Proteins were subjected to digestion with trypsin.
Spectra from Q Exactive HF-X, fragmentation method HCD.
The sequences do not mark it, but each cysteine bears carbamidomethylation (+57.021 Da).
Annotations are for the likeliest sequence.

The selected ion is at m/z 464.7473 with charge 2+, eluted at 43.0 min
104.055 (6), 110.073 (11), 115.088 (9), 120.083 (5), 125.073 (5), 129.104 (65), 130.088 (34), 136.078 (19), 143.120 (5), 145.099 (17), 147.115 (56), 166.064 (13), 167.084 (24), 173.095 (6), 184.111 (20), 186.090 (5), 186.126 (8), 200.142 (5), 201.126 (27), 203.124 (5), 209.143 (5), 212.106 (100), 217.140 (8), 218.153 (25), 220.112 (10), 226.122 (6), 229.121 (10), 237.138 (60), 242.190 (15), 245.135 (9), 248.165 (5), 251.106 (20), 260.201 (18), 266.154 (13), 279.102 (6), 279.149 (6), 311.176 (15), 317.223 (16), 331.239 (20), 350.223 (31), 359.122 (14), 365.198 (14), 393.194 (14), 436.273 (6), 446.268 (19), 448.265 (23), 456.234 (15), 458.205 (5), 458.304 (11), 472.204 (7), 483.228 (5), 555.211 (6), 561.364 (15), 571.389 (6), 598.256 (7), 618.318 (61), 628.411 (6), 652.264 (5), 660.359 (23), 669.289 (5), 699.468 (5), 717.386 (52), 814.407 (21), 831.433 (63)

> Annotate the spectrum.
147.115 y1 +K | 260.201 y2 +L | 331.239 y3 +A | 446.268 y4 +D | 618.318 y6 +GD | 717.386 y7 +V | 831.433 y8 +N | 212.106 b2 +PN | 311.176 b3 +V | 483.228 b5 +GD | 598.256 b6 +D | 669.289 b7 +A | 129.104 y1-H2O | 130.088 y1-NH3 | 242.190 y2-H2O | 814.407 y8-NH3 | 652.264 b7-NH3 | 184.111 a2 | 456.234 prec-NH3++ | 359.122 int(GDDA)

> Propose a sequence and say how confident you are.
PNVGDDALK
Conf.: 0.99
Alternatives: none in contention

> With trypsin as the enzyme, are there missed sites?
No, none.